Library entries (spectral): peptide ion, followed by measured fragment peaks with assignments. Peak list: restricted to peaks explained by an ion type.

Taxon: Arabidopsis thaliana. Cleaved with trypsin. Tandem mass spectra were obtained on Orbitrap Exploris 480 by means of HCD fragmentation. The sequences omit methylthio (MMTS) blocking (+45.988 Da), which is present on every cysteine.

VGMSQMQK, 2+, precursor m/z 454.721
129.103; 33% "a2+"
130.087; 10% "y1-NH3+"
147.113; 18% "y1+"
157.098; 25% "b2+"
161.075; 5% "GM-CO internal"
189.070; 4% "GM internal"
198.090; 2% "SQ-H2O internal"
216.099; 17% "SQ internal"
257.162; 6% "y2-H2O+"
258.145; 13% "y2-NH3+"
260.107; 6% "QM internal"
275.172; 15% "y2+"
347.139; 8% "MSQ internal"
388.166; 3% "QMQ internal"
404.160; 2% "GMSQ internal"
406.213; 19% "y3+"
475.198; 4% "SQMQ internal"
503.232; 3% "b5+"
517.242; 4% "y4-NH3+"
534.270; 5% "y4+"
604.278; 4% "y5-NH3+"
621.304; 46% "y5+"
734.334; 4% "y6-H2O+"
735.321; 3% "y6-NH3+"
752.345; 23% "y6+"
791.356; 5% "y7-H2O+"
792.345; 9% "y7-NH3+"
809.366; 100% "y7+"
Confidence: firm